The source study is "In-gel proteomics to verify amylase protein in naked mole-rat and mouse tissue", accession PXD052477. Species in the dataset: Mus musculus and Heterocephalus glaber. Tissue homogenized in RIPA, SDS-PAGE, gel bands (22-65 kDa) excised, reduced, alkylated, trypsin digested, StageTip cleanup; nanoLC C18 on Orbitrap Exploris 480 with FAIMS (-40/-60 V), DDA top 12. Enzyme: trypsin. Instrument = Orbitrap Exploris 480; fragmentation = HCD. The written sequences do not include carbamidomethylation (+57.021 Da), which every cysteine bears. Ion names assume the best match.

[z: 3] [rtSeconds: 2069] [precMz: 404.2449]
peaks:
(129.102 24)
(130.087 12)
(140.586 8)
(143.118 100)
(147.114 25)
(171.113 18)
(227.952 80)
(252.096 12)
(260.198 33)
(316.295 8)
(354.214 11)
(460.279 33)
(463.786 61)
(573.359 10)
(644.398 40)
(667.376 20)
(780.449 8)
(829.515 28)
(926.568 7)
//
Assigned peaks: 129.102 y1-H2O, 130.087 y1-NH3, 143.118 a2, 147.114 y1, 171.113 b2, 260.198 y2, 354.214 PGKA internal, 460.279 y4, 463.786 y9^2, 573.359 y5, 644.398 y6, 829.515 y8, 926.568 y9
Assignment: GLNPGKAIAEIK (99%)
Mods: none
Formula: C54H95N15O16
Theoretical neutral mass: 1209.7081 Da
Bond coverage: 8 of 11
Observed mass: 1209.713 Da
Order not shown by the fragments: G1-L2, G5-K6, A9-E10